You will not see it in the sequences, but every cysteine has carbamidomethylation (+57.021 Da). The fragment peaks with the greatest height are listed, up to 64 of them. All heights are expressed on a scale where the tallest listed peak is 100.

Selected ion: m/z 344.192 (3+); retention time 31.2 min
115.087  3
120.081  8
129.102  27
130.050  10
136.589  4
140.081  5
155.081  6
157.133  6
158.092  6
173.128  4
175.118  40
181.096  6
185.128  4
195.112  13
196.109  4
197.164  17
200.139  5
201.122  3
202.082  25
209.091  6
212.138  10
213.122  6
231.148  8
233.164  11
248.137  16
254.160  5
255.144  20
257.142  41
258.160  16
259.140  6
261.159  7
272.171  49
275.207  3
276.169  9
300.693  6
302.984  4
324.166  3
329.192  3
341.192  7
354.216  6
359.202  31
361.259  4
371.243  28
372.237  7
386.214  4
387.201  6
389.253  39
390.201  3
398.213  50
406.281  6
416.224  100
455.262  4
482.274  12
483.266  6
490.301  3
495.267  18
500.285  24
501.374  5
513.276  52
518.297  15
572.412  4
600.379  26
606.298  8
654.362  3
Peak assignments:
m/z 175.118: y1
m/z 272.171: y2
m/z 136.589: y2^2
m/z 359.202: y3
m/z 416.224: y4
m/z 513.276: y5
m/z 257.142: y5^2
m/z 276.169: b2
m/z 389.253: b3
m/z 518.297: b4
m/z 158.092: y1-17
m/z 254.160: y2-18
m/z 255.144: y2-17
m/z 341.192: y3-18
m/z 398.213: y4-18
m/z 495.267: y5-18
m/z 248.137: y5-18^2
m/z 258.160: b2-18
m/z 259.140: b2-17
m/z 371.243: b3-18
m/z 500.285: b4-18
m/z 654.362: b6-18
m/z 361.259: a3
m/z 490.301: a4
m/z 155.081: internal PG
m/z 233.164: internal FL-28
m/z 261.159: internal FL
m/z 390.201: internal FLQ(deam)
m/z 120.081: Imm-F
Likeliest peptide: KFLQ(deam)PGSPR
Posterior probability: 99%
Also possible: n/a
Formula: C47H75N13O13; Theoretical neutral mass: 1029.5607 Da; Matched intensity: 69%; Bond coverage: 7 of 8; Stretches of unproven order: K1-F2

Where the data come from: The sample is from Homo sapiens. Digest: trypsin. Method used for fragmentation: HCD.